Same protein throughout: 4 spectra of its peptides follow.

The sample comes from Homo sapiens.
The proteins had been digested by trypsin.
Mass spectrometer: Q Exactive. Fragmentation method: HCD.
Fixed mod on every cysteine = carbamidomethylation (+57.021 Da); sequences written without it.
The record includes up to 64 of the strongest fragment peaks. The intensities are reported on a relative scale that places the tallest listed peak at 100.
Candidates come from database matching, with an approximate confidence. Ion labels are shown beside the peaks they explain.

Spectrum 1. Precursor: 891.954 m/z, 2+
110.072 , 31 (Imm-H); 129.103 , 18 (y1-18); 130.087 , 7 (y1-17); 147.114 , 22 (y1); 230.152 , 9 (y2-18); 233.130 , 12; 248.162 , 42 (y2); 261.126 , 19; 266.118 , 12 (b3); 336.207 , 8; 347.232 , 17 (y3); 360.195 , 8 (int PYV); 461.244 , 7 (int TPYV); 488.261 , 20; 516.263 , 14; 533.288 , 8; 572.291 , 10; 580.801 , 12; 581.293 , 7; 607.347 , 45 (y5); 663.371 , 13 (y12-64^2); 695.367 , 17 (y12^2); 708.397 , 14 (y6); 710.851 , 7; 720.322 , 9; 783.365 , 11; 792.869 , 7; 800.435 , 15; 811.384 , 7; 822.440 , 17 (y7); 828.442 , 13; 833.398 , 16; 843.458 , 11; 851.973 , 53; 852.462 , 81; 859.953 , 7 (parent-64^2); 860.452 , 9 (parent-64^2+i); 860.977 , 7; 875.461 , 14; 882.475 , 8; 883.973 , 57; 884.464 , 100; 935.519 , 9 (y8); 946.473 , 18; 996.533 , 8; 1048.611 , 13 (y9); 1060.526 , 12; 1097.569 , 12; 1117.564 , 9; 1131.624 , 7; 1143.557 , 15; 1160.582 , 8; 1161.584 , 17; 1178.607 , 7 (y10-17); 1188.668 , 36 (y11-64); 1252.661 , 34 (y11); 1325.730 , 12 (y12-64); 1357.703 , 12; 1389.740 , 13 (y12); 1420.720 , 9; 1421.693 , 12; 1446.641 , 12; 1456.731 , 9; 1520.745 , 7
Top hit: (-17.03)-QGPQHGM(+15.99)LINTPYVTK (prob. 99%)

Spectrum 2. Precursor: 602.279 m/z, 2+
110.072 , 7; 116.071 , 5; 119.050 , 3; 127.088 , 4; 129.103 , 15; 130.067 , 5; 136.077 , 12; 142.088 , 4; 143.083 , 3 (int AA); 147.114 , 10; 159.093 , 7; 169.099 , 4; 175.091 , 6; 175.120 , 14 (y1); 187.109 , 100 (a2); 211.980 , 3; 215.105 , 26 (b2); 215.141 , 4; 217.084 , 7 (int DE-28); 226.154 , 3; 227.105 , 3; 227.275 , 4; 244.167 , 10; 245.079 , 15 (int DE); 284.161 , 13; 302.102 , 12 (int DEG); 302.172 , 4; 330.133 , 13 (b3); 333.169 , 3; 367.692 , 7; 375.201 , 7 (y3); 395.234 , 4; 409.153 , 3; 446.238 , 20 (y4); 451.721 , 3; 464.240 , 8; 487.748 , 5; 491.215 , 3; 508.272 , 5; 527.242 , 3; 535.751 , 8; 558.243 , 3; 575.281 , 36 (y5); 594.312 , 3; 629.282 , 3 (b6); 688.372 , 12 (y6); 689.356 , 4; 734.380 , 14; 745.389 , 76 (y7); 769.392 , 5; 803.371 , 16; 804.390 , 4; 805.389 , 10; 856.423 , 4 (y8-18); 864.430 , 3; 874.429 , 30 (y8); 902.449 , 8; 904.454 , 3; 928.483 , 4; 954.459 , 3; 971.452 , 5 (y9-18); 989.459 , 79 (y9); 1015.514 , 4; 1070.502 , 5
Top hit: DVDEGLEAAER (prob. 99%)

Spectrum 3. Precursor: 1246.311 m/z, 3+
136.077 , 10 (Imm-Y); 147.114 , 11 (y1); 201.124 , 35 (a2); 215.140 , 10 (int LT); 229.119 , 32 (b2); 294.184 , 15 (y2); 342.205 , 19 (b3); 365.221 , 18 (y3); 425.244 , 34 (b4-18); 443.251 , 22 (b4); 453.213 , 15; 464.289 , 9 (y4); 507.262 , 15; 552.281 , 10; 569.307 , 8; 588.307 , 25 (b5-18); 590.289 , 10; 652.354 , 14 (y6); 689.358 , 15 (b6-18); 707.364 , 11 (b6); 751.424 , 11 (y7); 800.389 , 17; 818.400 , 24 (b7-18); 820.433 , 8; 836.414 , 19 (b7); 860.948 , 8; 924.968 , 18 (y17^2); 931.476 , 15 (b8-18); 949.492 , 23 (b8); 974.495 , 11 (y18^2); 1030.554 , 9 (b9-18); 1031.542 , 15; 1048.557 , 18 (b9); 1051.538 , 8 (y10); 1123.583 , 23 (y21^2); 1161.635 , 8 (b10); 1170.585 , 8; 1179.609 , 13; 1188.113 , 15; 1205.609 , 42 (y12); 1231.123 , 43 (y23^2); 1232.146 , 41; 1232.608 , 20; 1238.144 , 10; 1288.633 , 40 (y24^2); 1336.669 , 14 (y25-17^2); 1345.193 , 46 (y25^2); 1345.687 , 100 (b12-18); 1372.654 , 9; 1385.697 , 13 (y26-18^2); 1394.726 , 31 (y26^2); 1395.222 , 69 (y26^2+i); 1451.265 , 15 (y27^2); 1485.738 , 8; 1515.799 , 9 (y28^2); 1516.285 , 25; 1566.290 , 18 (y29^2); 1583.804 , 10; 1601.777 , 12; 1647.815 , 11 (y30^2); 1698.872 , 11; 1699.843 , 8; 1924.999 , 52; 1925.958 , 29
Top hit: DILTYTELVLDSQGQLVEMNRLPGGNEVGMVAFK (prob. 99%)

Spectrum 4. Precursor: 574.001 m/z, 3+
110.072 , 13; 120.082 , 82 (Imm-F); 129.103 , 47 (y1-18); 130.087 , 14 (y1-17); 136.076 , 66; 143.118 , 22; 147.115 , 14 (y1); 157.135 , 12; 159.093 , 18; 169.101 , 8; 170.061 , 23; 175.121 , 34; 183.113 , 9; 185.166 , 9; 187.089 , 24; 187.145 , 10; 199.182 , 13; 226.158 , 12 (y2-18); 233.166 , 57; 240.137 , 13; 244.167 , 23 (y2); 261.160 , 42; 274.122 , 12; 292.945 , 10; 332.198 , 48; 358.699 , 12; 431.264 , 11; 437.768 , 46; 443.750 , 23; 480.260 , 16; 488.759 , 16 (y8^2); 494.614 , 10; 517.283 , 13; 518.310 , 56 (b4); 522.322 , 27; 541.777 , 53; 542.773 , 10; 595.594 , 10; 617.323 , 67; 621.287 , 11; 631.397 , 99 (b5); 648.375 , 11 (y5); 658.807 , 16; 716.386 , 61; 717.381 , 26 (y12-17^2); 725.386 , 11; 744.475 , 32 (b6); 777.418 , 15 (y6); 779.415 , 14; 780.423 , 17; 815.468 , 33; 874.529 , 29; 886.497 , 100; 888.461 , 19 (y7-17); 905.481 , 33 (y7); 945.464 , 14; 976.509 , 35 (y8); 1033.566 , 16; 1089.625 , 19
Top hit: RITFLIAQEKEFPK (prob. 99%)

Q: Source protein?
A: Acetyl-CoA carboxylase 2 (ACACB, O00763).